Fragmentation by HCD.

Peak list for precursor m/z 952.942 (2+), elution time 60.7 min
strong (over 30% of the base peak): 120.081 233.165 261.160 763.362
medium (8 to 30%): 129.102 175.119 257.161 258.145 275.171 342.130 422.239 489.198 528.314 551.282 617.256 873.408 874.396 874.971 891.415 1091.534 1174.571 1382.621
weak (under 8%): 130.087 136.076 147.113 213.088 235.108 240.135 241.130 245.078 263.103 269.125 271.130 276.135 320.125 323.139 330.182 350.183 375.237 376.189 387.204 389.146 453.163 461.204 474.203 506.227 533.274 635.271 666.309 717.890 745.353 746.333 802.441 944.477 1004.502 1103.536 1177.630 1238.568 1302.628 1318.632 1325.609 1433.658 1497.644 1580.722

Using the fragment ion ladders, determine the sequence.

With a charge of 2+, the precursor at m/z 952.942 amounts to 1903.869 Da as a neutral molecule.

y ions: C-terminus first, starting mass water plus a proton (19.018):
y1 147.113: +128.095 = K
y2 275.171: +128.058 = Q
y3 422.239: +147.068 = F
y4 551.282: +129.043 = E
y5 666.309: +115.027 = D
y6 763.362: +97.053 = P
y7 891.415: +128.053 = Q
y8 1004.502: +113.087 = L/I
y9 1091.534: +87.032 = S
y10 1238.568: +147.034 = M(+15.99)
y11 1325.609: +87.041 = S
y12 1382.621: +57.012 = G
y13 1497.644: +115.023 = D
Last y ion to whole peptide (MH+): 407.23 = a gap of unknown composition

That gives [gap 407.23]DGSM[Oxidation]SLQPDEFQK; these steps do not settle the rest. L is written for L/I.

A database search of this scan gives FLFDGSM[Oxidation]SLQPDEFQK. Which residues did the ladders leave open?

407.23 = FLF (calculated 407.221)
Whole peptide: calculated 1903.866 Da, measured 1903.869.

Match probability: 99%
Annotated peaks:
m/z 147.113: y1
m/z 275.171: y2
m/z 422.239: y3
m/z 551.282: y4
m/z 666.309: y5
m/z 763.362: y6
m/z 891.415: y7
m/z 1004.502: y8
m/z 1091.534: y9
m/z 1238.568: y10
m/z 1325.609: y11
m/z 1382.621: y12
m/z 1497.644: y13
m/z 261.160: b2
m/z 129.102: y1-H2O
m/z 130.087: y1-NH3
m/z 257.161: y2-H2O
m/z 258.145: y2-NH3
m/z 533.274: y4-H2O
m/z 745.353: y6-H2O
m/z 746.333: y6-NH3
m/z 873.408: y7-H2O
m/z 874.396: y7-NH3
m/z 1174.571: y10-CH4SO
m/z 1318.632: y12-CH4SO
m/z 1433.658: y13-CH4SO
m/z 1580.722: y14-CH4SO
m/z 233.165: a2
m/z 213.088: int(PD)
m/z 235.108: int(FD-CO)
m/z 245.078: int(DE)
m/z 263.103: int(FD)
m/z 276.135: int(FQ)
m/z 320.125: int(FDG)
m/z 342.130: int(PDE)
m/z 376.189: int(LFD)
m/z 489.198: int(PDEF)
m/z 617.256: int(PDEFQ)
m/z 120.081: imm. F